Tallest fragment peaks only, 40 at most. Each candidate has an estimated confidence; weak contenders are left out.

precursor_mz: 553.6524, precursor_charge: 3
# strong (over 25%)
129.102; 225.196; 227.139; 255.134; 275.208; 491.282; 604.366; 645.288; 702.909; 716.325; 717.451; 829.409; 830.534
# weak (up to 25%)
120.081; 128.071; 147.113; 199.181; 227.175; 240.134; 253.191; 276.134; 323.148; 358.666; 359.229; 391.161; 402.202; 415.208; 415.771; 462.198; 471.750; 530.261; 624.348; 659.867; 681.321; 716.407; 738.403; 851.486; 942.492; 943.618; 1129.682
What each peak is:
- imm(F), 120.081
- y1-H2O+, 129.102
- y1+, 147.113
- int. LL-CO, 199.181
- a2+, 227.139
- int. LL, 227.175
- b2+, 255.134
- y2+, 275.208
- int. FQ, 276.134
- y6++, 359.229
- int. FQD, 391.161
- b3+, 402.202
- y7++, 415.771
- int. FQDA, 462.198
- y4+, 491.282
- b4+, 530.261
- y5+, 604.366
- b5+, 645.288
- y12++, 702.909
- b6+, 716.325
- y6+, 717.451
- b7+, 829.409
- y7+, 830.534
- b8+, 942.492
- y8+, 943.618
- y10+, 1129.682
Best match: [Delta:H(2)C(2)]-VEFQDALLLLSEKK
ID confidence: highly likely
Modifications: an acetaldehyde adduct on the N-terminus
Monoisotopic mass: 1657.9291 Da
Precursor mass error: +3.8 ppm
Share of listed intensity explained: 82%
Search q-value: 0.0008
Taxon: Drosophila melanogaster
Measured neutral mass: 1657.935 Da

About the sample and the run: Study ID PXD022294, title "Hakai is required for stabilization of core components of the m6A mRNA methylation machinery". The sample under study is from Drosophila melanogaster. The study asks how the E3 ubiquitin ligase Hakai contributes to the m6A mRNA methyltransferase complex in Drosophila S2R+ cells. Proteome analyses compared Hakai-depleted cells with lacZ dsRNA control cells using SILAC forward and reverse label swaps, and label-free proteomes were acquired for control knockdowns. Experimental condition: strain: S2R+; material: cells; silac mix: Hakai knockdown (heavy) vs lacZ control knockdown (light), forward. Proteins were digested with trypsin. Fragmentation: HCD; instrument: Q Exactive Plus.